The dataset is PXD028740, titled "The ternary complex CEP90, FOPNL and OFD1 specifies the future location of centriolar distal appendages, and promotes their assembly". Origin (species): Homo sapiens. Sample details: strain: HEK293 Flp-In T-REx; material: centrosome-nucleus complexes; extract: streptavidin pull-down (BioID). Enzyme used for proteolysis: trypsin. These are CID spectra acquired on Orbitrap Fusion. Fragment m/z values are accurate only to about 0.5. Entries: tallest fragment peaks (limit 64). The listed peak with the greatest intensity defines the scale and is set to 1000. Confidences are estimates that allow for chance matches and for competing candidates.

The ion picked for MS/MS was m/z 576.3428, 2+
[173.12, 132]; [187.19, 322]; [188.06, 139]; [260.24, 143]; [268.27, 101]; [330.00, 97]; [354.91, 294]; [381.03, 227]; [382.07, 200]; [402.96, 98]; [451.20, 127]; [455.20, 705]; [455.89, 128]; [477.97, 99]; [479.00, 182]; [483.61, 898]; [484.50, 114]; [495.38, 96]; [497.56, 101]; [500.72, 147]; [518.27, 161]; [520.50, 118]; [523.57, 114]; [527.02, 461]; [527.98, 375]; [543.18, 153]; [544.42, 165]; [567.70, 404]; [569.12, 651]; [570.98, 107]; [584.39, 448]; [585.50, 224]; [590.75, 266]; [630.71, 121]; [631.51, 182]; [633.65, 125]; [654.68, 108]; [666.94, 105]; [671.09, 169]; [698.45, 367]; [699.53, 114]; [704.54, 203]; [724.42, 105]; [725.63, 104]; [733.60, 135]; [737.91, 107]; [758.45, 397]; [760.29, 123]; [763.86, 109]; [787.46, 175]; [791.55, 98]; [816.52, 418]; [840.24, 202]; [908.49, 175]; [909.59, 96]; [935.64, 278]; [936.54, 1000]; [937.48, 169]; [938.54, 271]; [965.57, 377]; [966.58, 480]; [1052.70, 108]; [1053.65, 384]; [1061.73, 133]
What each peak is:
187.19  b2
260.24  y2
455.20  y8^2
483.61  y9^2
527.02  y10^2
567.70  precursor-H2O^2
584.39  y5
585.50  y5 isotope
698.45  y6
699.53  y6 isotope
908.49  y8
909.59  y8 isotope
965.57  y9
1052.70  y10
Proposed sequence: VSGPINPQVLK (prob. 99%)
Theoretical neutral mass: 1150.6710 Da; Mass error: +0.0 ppm; Bond coverage: 6 of 10; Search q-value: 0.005; Protein's organism: Homo sapiens; Peptide ends: one end was not made by the enzyme; Order not fixed by the main ion series: P4-I5, P7-V9, L10-K11